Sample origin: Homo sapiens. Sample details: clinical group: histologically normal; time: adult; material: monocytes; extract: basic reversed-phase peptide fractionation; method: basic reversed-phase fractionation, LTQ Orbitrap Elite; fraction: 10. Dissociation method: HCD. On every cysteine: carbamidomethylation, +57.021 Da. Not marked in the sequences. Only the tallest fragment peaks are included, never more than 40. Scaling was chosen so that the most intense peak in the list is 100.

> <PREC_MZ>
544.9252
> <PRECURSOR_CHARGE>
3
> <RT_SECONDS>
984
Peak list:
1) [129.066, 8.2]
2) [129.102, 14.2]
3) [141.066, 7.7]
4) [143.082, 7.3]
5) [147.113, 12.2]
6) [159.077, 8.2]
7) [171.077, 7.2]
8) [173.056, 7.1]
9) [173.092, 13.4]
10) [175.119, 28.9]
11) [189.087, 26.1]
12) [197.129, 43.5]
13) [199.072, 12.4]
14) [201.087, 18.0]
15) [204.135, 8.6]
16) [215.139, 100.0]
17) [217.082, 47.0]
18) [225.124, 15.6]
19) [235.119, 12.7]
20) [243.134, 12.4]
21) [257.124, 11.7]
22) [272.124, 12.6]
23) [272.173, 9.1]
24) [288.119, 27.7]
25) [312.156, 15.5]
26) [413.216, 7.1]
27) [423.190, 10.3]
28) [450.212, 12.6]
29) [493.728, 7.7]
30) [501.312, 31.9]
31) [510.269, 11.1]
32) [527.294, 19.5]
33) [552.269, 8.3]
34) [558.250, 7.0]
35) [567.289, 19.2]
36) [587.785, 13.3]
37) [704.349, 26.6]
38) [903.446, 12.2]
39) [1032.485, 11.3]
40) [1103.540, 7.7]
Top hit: ELSEAAEAQHGPHSAV (confident)
Modifications: none
Formula: C68H105N21O26
Precursor error: -0.1 ppm
Source protein: Syntaxin-11 (STX11, O75558)
Organism: Homo sapiens
Precursor neutral mass: 1631.754 Da
Order taken from the database: E1-L2, S3-E4, A8-Q9, H13-V16
What each peak is: 215.14 a2+ | 288.12 int SEA | 704.35 y7+ | 567.29 y6+ | 225.12 b2-H2O+ | 312.16 b3-H2O+ | 587.79 y12++ | 272.12 int EAA | 243.13 b2+ | 903.45 y9+ | 1032.49 y10+ | 510.27 y5+ | 552.27 y11++ | 1103.54 y11+ | 413.22 y4+